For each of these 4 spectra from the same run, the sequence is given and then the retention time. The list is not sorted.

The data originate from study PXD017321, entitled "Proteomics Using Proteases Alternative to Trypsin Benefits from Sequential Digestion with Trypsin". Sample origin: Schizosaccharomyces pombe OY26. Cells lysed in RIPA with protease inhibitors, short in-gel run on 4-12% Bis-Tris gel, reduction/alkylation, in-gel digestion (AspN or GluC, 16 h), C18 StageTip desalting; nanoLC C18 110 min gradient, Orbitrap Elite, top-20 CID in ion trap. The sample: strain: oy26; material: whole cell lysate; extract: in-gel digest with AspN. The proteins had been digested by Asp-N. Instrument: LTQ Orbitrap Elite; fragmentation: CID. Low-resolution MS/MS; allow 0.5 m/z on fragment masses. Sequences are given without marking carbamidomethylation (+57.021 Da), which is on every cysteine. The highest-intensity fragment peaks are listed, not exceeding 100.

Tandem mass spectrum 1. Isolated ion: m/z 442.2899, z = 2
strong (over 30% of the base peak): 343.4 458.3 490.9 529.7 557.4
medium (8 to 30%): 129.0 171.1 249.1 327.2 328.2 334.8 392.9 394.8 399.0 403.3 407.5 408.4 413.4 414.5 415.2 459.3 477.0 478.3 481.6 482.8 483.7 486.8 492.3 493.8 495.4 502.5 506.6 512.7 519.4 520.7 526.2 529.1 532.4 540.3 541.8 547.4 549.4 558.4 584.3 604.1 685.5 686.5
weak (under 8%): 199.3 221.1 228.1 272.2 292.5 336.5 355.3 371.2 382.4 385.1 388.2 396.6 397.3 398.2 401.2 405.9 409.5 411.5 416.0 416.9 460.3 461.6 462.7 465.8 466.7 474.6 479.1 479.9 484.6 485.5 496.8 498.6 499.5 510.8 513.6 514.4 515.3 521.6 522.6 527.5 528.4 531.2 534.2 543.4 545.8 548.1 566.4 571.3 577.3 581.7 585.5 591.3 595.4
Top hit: VVKVSVPR (prob. 99%)
Labelled peaks: 171.1: a(2); 199.3: b(2); 272.2: y(2); 327.2: b(3); 343.4: y(6) 2+; 371.2: y(3); 392.9: y(7) 2+; 458.3: y(4); 459.3: y(4) isotope; 495.4: b(5)-H2O; 557.4: y(5); 558.4: y(5) isotope; 685.5: y(6); 686.5: y(6) isotope
RT (min): 42.7

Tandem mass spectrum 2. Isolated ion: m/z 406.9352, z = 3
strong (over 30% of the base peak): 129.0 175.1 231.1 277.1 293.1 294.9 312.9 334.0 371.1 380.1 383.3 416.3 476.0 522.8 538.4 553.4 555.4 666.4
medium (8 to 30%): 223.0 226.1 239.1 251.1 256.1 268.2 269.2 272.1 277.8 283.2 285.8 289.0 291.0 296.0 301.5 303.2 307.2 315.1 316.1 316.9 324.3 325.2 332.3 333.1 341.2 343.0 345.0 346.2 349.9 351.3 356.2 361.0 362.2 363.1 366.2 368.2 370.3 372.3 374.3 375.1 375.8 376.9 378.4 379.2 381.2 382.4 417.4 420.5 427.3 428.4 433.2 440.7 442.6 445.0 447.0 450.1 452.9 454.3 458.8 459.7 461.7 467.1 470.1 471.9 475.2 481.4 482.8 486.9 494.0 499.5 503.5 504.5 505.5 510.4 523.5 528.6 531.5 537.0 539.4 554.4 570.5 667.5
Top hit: VRGPKKHLKR (prob. 99%)
Labelled peaks: 175.1: y(1); 239.1: b(2)-NH3; 256.1: b(2); 277.1: y(4) 2+; 303.2: y(2); 334.0: b(6) 2+; 341.2: y(5) 2+; 416.3: y(3); 417.4: y(3) isotope; 458.8: b(8) 2+; 522.8: b(9) 2+; 538.4: b(5); 539.4: b(5) isotope; 553.4: y(4); 554.4: y(4) isotope; 666.4: b(6); 667.5: b(6) isotope
RT (min): 25.6

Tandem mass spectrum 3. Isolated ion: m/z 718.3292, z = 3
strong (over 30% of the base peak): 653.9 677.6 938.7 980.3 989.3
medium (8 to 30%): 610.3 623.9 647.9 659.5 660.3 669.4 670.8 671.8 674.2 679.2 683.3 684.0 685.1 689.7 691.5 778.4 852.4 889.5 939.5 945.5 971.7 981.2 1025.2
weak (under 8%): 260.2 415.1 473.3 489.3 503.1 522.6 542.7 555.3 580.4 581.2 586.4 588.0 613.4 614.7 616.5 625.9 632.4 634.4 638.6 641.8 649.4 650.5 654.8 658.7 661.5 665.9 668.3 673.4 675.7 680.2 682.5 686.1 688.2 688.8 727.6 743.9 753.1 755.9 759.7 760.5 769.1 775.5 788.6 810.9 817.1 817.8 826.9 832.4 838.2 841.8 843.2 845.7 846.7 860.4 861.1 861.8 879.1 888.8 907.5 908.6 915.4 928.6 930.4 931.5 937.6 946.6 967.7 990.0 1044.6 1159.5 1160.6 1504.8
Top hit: DSTEPKASEVDSEEKSGVTAS (prob. 99%)
Labelled peaks: 415.1: b(4)-H2O; 555.3: y(11) 2+; 580.4: b(11) 2+; 623.9: b(12) 2+; 649.4: y(7); 653.9: b(19)-H2O 3+; 669.4: y(13) 2+; 674.2: y(20)-H2O 3+; 679.2: b(13)-H2O 2+; 683.3: b(20) 3+; 778.4: y(8); 817.1: b(15) 2+; 860.4: b(16) 2+; 907.5: y(9); 938.7: b(18) 2+; 945.5: b(9); 946.6: b(9) isotope; 980.3: b(19)-H2O 2+ or b(19)-NH3 2+; 989.3: b(19) 2+; 1044.6: b(10); 1159.5: b(11); 1504.8: b(14)
RT (min): 50.2

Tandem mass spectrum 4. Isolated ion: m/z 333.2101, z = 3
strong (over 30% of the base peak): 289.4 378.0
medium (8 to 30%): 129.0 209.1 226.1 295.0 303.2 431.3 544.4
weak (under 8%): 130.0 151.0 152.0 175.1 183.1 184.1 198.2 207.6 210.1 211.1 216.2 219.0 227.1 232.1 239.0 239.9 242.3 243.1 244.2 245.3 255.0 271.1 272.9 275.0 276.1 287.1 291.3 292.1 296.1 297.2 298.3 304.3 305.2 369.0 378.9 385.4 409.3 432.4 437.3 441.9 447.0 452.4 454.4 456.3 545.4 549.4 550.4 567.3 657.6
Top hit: DKPLLKAGR (prob. 99%)
Labelled peaks: 226.1: b(2)-H2O; 232.1: y(2); 272.9: y(5) 2+; 295.0: y(8) 3+; 303.2: y(3); 378.0: y(7) 2+; 431.3: y(4); 432.4: y(4) isotope; 441.9: y(8) 2+; 454.4: b(4); 544.4: y(5); 545.4: y(5) isotope; 550.4: b(5)-NH3; 567.3: b(5)
RT (min): 33.3